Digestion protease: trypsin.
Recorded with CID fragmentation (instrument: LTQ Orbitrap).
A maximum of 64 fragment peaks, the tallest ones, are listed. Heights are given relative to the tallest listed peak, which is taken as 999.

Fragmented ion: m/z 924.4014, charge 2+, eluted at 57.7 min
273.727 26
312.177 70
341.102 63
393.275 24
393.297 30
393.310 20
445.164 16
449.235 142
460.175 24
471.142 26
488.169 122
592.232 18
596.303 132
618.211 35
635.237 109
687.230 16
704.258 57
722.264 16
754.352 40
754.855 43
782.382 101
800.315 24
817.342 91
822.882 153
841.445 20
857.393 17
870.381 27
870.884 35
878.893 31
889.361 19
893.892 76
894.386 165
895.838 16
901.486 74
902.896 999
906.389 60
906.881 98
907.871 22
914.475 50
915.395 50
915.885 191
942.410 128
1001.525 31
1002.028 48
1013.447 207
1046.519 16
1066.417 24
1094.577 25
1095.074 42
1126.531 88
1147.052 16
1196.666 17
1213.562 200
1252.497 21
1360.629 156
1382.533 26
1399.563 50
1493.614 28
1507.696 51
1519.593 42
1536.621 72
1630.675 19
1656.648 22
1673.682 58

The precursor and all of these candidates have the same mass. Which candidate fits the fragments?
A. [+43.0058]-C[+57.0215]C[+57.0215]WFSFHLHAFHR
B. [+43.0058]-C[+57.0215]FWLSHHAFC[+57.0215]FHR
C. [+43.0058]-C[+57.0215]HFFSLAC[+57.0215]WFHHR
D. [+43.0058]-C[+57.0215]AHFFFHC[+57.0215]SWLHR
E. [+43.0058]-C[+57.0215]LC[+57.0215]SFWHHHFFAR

The answer is C. Number of matched b and y ions: 4 for A, 4 for B, 22 for C, 4 for D and 2 for E.

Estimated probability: 90%
Interpreted peaks:
ion	m/z
y2	312.177
y3	449.235
y4	596.303
y5	782.382
y6	942.410
y7	1013.447
y8	1126.531
y9	1213.562
y10	1360.629
y11	1507.696
y11 2+	754.352
y12 2+	822.882
b2	341.102
b3	488.169
b4	635.237
b5	722.264
b7	906.389
b8	1066.417
b9	1252.497
b10	1399.563
b11	1536.621
b12	1673.682
b5-H2O	704.258
b6-H2O	817.342
a3	460.175
precursor-H2O 2+	915.395
precursor-NH3 2+	915.885
y11 2+ 13C	754.855